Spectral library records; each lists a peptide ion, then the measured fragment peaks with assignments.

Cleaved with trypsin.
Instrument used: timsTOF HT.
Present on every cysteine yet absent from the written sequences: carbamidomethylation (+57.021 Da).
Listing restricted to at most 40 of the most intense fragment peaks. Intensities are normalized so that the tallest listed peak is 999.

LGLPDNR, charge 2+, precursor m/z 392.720
288.202   28,
289.163   128 (y2),
335.187   27,
347.168   39,
404.193   63 (y3),
467.190   35,
479.246   28,
484.219   75 (y4-NH3),
497.257   29,
501.241   999 (y4),
509.242   34,
531.284   39,
560.297   42,
571.300   25,
581.289   27,
583.295   26,
587.316   49,
600.313   39,
614.325   146 (y5),
636.338   30,
669.330   26,
671.349   568 (y6),
686.348   32
Estimated probability: 0.99

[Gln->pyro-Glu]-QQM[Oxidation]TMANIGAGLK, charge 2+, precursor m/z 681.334
240.101   41 (b2),
282.182   61,
300.190   41,
300.193   82 (y3-NH3),
353.218   77,
371.228   62 (y4-NH3),
387.136   65 (b3),
406.211   44,
445.275   95 (y5),
445.283   44,
470.171   108 (b4-H2O),
488.182   54 (b4),
495.261   201,
531.279   114,
558.363   84 (y6),
562.296   116,
601.215   72 (b5-H2O),
640.325   66,
649.331   146 (p-CH4SO++),
672.326   46 (p-H2O++),
672.403   122 (y7),
672.845   51,
743.438   256 (y8),
744.432   59,
744.452   80,
763.419   138,
842.493   70,
874.481   134 (y9),
890.470   48,
893.464   45,
917.389   48 (b8),
975.531   78 (y10),
988.510   75,
989.513   999,
1060.558   50,
1061.545   50,
1147.579   388,
1247.654   42,
1344.666   64,
1362.734   82
Estimated probability: 0.99